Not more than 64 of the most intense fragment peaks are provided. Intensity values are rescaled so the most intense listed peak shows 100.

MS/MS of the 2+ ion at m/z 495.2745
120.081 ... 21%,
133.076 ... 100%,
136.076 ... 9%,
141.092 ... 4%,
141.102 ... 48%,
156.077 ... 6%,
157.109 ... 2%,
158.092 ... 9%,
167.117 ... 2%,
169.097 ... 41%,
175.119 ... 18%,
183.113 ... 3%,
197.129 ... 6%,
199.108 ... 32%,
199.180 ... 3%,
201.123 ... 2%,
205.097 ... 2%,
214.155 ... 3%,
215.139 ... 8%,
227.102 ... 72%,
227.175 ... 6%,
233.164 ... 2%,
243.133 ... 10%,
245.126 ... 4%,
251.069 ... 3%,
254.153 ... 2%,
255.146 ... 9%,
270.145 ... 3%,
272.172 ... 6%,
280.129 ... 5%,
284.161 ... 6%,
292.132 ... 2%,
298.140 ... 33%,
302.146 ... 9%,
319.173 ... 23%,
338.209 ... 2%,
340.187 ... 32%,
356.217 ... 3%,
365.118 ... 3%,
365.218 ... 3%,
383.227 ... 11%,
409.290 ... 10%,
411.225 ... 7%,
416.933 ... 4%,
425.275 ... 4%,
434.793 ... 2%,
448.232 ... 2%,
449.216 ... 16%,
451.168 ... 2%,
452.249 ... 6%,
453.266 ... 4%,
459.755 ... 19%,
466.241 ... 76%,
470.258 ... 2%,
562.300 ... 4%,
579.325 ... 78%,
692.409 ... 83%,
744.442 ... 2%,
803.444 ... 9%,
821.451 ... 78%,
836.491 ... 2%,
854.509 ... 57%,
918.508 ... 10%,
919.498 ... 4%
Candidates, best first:
* APELLYGAR | very strong
PTMs: none; Formula: C45H72N12O13; Error: +0.3 ppm; Bonds covered: 6 of 8; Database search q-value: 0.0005; Protein: cyclin-dependent kinase (PTSG_01028, F2TY67); Location: 168-176; Precursor neutral mass: 988.534 Da; Residues the ladder does not order: Y6-A8
Assigned peaks:
y6	692.41
y5	579.33
y7	821.45
y4	466.24
PE internal	227.10
a2	141.10
b2	169.10
b3	298.14
PEL internal	340.19
PE-CO internal	199.11
y8(2+)	459.76
y1	175.12
y4-NH3	449.22
a4	383.23
EL internal	243.13
y8	918.51
y1-NH3	158.09
y7-H2O	803.44
immonium Y	136.08
EL-CO internal	215.14
b4	411.23
LL internal	227.18
b3-H2O	280.13
y5-NH3	562.30
ELL internal	356.22
a3	270.15
LL-CO internal	199.18
y1-H2O	157.11
ELL-H2O internal	338.21
YGA internal	292.13
y4-H2O	448.23

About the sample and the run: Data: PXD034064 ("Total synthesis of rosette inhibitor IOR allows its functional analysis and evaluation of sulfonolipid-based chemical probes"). Proteolytic enzyme: trypsin.